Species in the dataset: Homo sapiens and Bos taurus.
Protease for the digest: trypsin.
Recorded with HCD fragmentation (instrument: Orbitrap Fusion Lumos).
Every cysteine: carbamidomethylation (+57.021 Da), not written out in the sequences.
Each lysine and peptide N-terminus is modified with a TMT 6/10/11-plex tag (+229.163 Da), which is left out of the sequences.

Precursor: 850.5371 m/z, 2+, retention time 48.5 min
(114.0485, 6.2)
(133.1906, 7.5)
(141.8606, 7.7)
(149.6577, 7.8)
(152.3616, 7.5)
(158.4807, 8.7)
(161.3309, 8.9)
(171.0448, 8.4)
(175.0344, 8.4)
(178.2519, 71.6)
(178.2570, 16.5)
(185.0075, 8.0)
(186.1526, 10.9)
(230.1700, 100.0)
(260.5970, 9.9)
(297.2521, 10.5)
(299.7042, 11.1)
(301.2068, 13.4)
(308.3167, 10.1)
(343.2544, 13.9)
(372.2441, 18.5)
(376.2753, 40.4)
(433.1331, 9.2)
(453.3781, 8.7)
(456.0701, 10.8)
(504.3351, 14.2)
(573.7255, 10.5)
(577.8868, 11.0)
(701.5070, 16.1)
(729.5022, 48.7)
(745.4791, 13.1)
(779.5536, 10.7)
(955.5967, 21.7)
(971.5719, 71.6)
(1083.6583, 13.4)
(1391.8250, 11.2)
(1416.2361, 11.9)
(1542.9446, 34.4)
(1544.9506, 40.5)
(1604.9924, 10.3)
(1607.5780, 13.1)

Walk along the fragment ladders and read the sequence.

Precursor record: m/z 850.5371 | charge 2+ | neutral mass 1699.060 Da.

y ions read from the C-terminal end; the starting point is water plus a proton (19.018):
y1 376.2753: +357.2575 = K(+229.16)
y2 504.3351: +128.0598 = Q
y4 745.4791: +241.1440 = perhaps L/I + Q (order unknown)
y6 971.5719: +226.0928 = perhaps E + P (order unknown)
MH+ - last y ion: 728.50 = a stretch of undetermined residues

b fragments, read from the N-terminus, starting with one proton (1.007):
b1 301.2068: +300.1995 = A with the terminal +229.16
b2 372.2441: +71.0373 = A
b3 729.5022: +357.2581 = K(+229.16)
b5 955.5967: +226.0945 = perhaps E + P (order unknown)
b6 1083.6583: +128.0616 = Q
MH+ - H2O - last b ion: 598.40 = a stretch of undetermined residues

Across the two ladders, b 1083.6583 to the complement of y 504.3351: 113.08 = L/I

These singly charged ions give only part of the sequence: AAK<226.0945>QLQK. L is written for L/I.

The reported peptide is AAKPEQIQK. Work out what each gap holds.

226.0945 = PE (calculated 226.095)
The whole peptide comes to 1699.060 Da, against 1699.060 measured.

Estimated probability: 99%
Annotation: tag ion = 230.1700, y6 = 971.5719, b3 = 729.5022, y1 = 376.2753, b5 = 955.5967, b2 = 372.2441, a3 = 701.5070, y2 = 504.3351, b1 = 301.2068, b6 = 1083.6583, y4 = 745.4791